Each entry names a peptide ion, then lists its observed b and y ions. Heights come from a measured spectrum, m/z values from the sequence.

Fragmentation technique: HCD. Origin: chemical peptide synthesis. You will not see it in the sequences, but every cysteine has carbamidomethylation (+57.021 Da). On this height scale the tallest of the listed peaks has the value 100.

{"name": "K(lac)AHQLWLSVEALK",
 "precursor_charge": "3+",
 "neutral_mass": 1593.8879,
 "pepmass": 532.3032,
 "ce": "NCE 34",
 "mzs": [646.3770, 650.3621, 759.4611, 537.2780, 836.4413, 460.2766, 559.3450, 331.2340, 409.2194, 147.1128, 418.7243, 260.1969, 269.1426, 945.5404, 475.2664, 949.5254, 325.6847, 272.1605, 473.2738, 323.6921],
 "intensities": [100, 91, 54, 49, 42, 24, 23, 22, 21, 17, 17, 16, 11, 9, 5, 5, 4, 4, 2, 2],
 "annotation": ["y6", "b5", "y7", "b4", "b6", "y4", "y5", "y3", "b3", "y1", "b6++", "y2", "b4++", "y8", "b7++", "b7", "b5++", "b2", "y8++", "y6++"]}

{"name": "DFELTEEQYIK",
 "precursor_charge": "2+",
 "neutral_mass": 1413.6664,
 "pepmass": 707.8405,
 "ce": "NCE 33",
 "mzs": [263.1026, 910.4517, 392.1452, 1023.5357, 147.1128, 809.4039, 680.3614, 423.2602, 1152.5782, 260.1969, 551.3188],
 "intensities": [100, 70, 49, 42, 42, 25, 23, 21, 21, 20, 12],
 "annotation": ["b2", "y7", "b3", "y8", "y1", "y6", "y5", "y3", "y9", "y2", "y4"]}

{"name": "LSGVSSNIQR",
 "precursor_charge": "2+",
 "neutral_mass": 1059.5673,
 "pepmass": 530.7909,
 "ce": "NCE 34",
 "mzs": [531.2773, 803.4370, 947.4905, 416.2616, 175.1190, 402.2221, 303.1775, 886.4629, 201.1234, 444.2453, 860.4584, 258.1448],
 "intensities": [100, 24, 13, 12, 5, 3, 1, 1, 1, 1, 1, 1],
 "annotation": ["b6", "y7", "y9", "y3", "y1", "y7++", "y2", "b9", "b2", "b5", "y8", "b3"]}

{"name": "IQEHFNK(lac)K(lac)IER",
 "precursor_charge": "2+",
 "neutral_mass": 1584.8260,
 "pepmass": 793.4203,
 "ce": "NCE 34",
 "mzs": [1078.5891, 931.5207, 1344.6907, 608.3276, 1215.6481, 175.1190, 242.1499, 371.1925, 617.3617, 817.4778, 508.2514, 672.8489, 417.2456, 304.1616, 655.3198, 736.8782, 1169.5950, 969.4789, 1411.7216, 769.3628, 1282.6790, 1472.7493],
 "intensities": [100, 64, 56, 53, 47, 32, 23, 20, 19, 17, 13, 12, 10, 10, 9, 8, 8, 7, 5, 4, 3, 2],
 "annotation": ["y7", "y6", "y9", "y8++", "y8", "y1", "b2", "b3", "y4", "y5", "b4", "y9++", "y3", "y2", "b5", "y10++", "b8", "b7", "b10", "b6", "b9", "y10"]}

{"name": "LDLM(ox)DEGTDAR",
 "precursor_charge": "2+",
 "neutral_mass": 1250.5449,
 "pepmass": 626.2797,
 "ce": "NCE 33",
 "mzs": [763.3217, 246.1561, 519.2521, 910.3571, 648.2947, 229.1183, 175.1190, 1138.4681, 342.2024, 455.6822, 1023.4412, 512.2242, 361.1830, 489.2378, 462.2307],
 "intensities": [100, 87, 51, 48, 46, 36, 28, 22, 20, 16, 11, 10, 8, 6, 5],
 "annotation": ["y7", "y2", "y5", "y8", "y6", "b2", "y1", "y10", "b3", "y8++", "y9", "y9++", "y3", "b4", "y4"]}